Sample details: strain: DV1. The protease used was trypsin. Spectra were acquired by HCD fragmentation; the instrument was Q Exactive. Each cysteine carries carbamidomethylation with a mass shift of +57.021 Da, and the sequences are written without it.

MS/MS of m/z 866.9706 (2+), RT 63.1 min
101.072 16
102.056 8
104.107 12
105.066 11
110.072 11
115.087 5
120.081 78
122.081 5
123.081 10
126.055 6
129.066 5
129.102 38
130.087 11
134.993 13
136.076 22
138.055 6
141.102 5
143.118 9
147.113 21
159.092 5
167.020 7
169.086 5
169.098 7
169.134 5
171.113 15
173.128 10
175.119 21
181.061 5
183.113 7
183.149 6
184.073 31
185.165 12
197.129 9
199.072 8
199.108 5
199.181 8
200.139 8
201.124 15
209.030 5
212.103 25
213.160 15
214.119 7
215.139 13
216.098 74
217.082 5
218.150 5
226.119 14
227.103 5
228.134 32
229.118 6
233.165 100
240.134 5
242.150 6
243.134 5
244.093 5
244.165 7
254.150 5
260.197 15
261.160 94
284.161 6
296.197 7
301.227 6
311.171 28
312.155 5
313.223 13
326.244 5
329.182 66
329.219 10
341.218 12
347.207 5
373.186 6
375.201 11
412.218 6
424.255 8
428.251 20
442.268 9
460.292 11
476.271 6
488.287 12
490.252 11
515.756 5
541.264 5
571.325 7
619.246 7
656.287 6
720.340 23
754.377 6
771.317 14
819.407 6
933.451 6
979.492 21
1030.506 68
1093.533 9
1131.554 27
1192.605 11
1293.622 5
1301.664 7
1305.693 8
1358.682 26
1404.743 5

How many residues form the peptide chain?
The peptide has 15 residues.

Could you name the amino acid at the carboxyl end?
Lysine (K).

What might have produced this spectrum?
* SQLVIVNPQFMDLTK, 98%

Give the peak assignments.
101.072 (imm(Q)); 120.081 (imm(F)); 129.102 (y1-H2O); 130.087 (y1-NH3); 147.113 (y1); 199.072 (b2-NH3); 216.098 (b2); 311.171 (b3-H2O); 312.155 (b3-NH3); 326.244 (LVI internal); 329.182 (b3); 341.218 (QLV internal); 373.186 (PQF internal); 424.255 (IVNP internal); 428.251 (b4); 476.271 (y4); 490.252 (y8++); 754.377 (y6); 979.492 (y8); 1093.533 (y9); 1192.605 (y10); 1305.693 (y11); 1404.743 (y12)
Looks chimeric with: LFIGGLTPNVTEDDLK/2 at m/z 866.46, with 260.197 (y2); 261.160 (b2); 488.287 (b5); 720.340 (y6); 819.407 (y7); 933.451 (y8); 1030.506 (y9); 1131.554 (y10); 1301.664 (y12); 1358.682 (y13)